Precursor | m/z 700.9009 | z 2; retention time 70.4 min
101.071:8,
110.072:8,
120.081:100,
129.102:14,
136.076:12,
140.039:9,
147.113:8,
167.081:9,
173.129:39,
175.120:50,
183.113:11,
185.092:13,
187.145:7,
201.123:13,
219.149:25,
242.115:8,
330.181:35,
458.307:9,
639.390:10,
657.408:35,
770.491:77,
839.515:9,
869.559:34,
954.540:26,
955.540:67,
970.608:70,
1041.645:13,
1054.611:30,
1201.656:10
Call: VTFVDTVTLHLR
Match probability: 90%
PTMs: none
Chemical formula: C64H105N17O18
Calculated monoisotopic mass: 1399.7823 Da
Mass error: +3.5 ppm
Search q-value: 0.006
Observed mass: 1399.787 Da
Order not fixed by the main ion series: V1-T2, F3-V4, T6-V7, T8-L11
Fragment annotation:
110.072  immonium H
120.081  immonium F
173.129  a2
175.120  y1
183.113  b2-H2O
201.123  b2
330.181  b3-H2O
639.390  y5
839.515  y7
954.540  y8

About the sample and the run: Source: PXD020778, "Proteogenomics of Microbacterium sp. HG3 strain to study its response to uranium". The sample is from Microbacterium sp. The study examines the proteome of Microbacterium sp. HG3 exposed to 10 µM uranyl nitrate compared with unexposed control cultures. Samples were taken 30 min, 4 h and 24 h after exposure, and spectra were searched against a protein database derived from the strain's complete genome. Experimental condition: strain: HG3. Protein digestion was performed with trypsin. The instrument in this experiment was Q Exactive HF.